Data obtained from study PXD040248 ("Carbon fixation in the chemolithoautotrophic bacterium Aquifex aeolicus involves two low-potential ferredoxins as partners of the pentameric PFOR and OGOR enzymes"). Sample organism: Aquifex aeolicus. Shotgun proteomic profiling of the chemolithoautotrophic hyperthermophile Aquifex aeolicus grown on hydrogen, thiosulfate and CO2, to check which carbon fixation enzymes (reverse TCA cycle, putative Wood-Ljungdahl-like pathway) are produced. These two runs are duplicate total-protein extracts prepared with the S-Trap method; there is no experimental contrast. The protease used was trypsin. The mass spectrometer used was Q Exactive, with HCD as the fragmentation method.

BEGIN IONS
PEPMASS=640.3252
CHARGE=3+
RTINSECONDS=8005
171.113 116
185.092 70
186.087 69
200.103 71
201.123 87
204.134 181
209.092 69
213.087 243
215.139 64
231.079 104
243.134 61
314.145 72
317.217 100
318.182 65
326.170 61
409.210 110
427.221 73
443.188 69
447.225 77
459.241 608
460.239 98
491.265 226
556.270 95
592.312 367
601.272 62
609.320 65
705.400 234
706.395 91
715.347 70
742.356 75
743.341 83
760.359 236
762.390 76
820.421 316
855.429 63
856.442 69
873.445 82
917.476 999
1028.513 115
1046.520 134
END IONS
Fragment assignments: y2 +GK (204.134), y3 +L (317.217), y4 +C(pam) (491.265), y5 +T (592.312), y6 +I (705.400), y7 +D (820.421), y8 +P (917.476), y8++ (459.241), y9 +E (1046.520), b3 +GGA (186.087), b4 +Q (314.145), b5 +E (443.188), b6 +L (556.270), b8 +FG (760.359), b9 +I (873.445), y9-H2O (1028.513), b8-H2O (742.356), b8-NH3 (743.341), b9-H2O (855.429), GI internal (171.113), PD-CO internal (185.092), AQ internal (200.103), PD internal (213.087), IT internal (215.139), EL internal (243.134), LFG internal (318.182), PDI internal (326.170), PDIT internal (427.221), ELFG internal (447.225)
Top hit: GGAQELFGIEPDITC(pam)LGK
Confidence in the match: very likely, 90%
Lower-ranked matches: none
Chemical formula: C84H135N21O28S
Mass error: +1.6 ppm
Share of listed intensity explained: 85%
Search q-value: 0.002
From protein: Glutamate-1-semialdehyde 2,1-aminomutase (hemL, O66998)
Protein positions: 247-264
Organism: Aquifex aeolicus
Neutral mass: 1917.954 Da